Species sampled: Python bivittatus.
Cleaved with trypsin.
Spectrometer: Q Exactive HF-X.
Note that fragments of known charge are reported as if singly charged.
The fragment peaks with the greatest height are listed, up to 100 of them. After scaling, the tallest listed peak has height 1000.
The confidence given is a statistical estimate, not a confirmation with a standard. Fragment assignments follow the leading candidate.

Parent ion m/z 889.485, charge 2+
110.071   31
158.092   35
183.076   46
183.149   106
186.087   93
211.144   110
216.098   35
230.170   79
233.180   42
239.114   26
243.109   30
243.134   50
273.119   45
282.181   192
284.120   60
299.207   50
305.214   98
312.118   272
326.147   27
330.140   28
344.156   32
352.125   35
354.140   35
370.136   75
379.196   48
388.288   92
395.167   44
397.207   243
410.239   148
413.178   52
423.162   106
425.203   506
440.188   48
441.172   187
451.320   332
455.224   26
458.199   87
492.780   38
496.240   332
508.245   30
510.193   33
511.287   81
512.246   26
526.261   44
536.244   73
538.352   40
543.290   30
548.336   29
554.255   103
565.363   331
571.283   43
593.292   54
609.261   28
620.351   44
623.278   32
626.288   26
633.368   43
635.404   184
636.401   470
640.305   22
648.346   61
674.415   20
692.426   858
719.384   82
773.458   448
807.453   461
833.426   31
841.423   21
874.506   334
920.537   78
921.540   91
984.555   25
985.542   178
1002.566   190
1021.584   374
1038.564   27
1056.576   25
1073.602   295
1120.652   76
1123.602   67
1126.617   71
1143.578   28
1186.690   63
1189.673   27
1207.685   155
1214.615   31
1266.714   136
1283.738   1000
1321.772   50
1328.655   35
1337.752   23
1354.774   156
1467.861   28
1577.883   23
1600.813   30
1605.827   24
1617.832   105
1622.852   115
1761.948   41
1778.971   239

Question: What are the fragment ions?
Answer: 451.32 -> y1 +K(+304.21); 538.35 -> y2 +S; 635.40 -> y3 +P; 692.43 -> y4 +G; 807.45 -> y5 +D; 920.54 -> y6 +I; 1021.58 -> y7 +T; 1120.65 -> y8 +V; 1207.69 -> y9 +S; 186.09 -> b2 +NA; 243.11 -> b3 +G; 330.14 -> b4 +S; 458.20 -> b6 +GA; 571.28 -> b7 +L; 674.42 -> y4-H2O; 1189.67 -> y9-H2O; 370.14 -> b5-NH3; 440.19 -> b6-H2O; 441.17 -> b6-NH3; 554.26 -> b7-NH3; 640.31 -> b8-H2O; 158.09 -> a2; 543.29 -> a7; 216.10 -> int(AGS); 273.12 -> int(AGSG); 305.21 -> cleaved tag

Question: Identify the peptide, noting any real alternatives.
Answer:
  NAGSGALSVTIDGPSK(+304.21): 0.99